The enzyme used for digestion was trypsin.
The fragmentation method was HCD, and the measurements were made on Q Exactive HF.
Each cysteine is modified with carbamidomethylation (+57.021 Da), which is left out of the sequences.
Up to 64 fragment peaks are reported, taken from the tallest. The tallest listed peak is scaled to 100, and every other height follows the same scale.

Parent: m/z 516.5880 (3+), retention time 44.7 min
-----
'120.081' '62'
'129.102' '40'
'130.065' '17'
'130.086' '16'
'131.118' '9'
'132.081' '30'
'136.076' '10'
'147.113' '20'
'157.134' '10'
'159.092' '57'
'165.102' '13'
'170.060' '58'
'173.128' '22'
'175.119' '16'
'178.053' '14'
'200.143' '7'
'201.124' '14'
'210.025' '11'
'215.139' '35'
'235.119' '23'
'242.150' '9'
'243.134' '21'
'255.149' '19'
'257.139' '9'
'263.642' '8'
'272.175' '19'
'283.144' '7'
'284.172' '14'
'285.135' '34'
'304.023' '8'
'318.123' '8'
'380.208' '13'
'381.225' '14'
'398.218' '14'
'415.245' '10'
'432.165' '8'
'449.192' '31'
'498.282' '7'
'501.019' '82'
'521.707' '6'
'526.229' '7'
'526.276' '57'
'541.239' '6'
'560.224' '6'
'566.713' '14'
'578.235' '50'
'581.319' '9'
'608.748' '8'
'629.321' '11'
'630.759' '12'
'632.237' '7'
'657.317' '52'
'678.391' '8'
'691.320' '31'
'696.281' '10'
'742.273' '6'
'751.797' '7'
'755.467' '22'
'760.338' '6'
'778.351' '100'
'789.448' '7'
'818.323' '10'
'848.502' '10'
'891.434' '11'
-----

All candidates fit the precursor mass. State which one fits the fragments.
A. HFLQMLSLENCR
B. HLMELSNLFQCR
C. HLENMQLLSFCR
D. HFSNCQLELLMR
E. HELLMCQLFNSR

The answer is HFLQMLSLENCR, option A.

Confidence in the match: very strong, 99%
Peak annotations: 120.081 F immonium, 175.119 y1+, 257.139 a2+, 263.642 b4++, 285.135 b2+, 318.123 y2-NH3+, 380.208 b3-H2O+, 398.218 b3+, 432.165 y3-NH3+, 449.192 y3+, 498.282 a4+, 526.276 b4+, 560.224 y4-H2O+, 578.235 y4+, 629.321 a5+, 657.317 b5+, 691.320 y5+, 760.338 y6-H2O+, 778.351 y6+, 891.434 y7+